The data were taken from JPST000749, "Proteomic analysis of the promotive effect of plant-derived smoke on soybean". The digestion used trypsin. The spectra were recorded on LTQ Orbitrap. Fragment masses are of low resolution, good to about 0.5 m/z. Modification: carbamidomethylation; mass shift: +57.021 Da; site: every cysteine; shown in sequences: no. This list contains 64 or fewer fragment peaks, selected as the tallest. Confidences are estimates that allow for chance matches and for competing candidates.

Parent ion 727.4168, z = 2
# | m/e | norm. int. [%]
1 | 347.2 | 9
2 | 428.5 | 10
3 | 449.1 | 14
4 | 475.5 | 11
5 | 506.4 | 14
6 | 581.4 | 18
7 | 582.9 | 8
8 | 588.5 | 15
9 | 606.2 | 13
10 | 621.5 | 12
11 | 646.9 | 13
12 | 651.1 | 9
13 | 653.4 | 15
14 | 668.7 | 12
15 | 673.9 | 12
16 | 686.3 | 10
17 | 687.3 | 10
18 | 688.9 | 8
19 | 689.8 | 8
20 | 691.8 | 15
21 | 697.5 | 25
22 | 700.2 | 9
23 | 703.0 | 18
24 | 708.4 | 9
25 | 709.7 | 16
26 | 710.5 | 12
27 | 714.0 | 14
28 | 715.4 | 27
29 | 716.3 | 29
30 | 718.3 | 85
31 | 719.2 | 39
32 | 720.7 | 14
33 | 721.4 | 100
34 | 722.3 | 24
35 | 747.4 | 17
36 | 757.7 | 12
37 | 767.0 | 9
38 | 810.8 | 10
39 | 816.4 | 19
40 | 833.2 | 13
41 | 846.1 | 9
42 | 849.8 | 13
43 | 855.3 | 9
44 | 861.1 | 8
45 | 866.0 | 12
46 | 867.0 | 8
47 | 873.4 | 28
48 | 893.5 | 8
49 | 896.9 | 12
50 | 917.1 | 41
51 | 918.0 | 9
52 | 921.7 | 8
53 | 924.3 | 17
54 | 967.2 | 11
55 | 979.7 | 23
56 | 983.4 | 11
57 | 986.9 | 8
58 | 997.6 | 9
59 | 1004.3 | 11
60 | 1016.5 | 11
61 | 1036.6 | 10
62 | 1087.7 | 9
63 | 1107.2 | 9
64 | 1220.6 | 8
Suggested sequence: [Gln->pyro-Glu]-QGLSVIDAVIGALSK
Assignment confidence: 0.99
Formula: C65H112N16O21
Calculated mass: 1452.8188 Da
Explained intensity: 18%
Residues whose order the peaks leave open: Q1-V5, D7-V9, S14-K15
What each peak is: 347.2 y3; 475.5 y5; 581.4 b6; 588.5 y6; 718.3 prec-H2O++; 979.7 b10; 986.9 y10; 1036.6 b11; 1220.6 b13